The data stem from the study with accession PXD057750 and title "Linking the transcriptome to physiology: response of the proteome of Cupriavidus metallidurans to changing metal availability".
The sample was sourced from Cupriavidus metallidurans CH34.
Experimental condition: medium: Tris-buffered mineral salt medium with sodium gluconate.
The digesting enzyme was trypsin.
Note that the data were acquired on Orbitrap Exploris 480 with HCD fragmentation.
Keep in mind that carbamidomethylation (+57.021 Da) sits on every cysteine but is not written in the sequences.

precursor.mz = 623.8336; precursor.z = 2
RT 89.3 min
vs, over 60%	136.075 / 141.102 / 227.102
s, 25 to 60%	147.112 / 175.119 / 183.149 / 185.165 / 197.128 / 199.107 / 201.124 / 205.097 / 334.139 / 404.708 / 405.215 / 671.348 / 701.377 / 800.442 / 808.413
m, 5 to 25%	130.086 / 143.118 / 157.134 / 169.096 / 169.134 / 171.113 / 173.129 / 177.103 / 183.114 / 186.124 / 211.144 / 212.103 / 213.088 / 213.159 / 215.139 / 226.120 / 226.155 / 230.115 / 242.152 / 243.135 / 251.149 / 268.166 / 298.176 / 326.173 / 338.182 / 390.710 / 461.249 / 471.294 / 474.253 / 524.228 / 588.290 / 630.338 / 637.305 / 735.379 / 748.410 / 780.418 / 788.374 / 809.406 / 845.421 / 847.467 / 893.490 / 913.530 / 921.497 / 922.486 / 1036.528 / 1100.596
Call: FGEIVINPAMR
How sure: 0.99
Mods: none | Formula: C56H91N15O15S | Calculated mass: 1245.6540 Da | Precursor error: -1.1 ppm | Backbone bonds with an ion: 7 of 10 | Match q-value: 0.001 | Taxon: Cupriavidus metallidurans | Measured neutral mass: 1245.653 Da | Order taken from the database: F1-G2, P8-M10
Fragment annotation: 175.119 = y1; 177.103 = a2; 205.097 = b2; 334.139 = b3; 474.253 = y4; 588.290 = y5; 701.377 = y6; 800.442 = y7; 913.530 = y8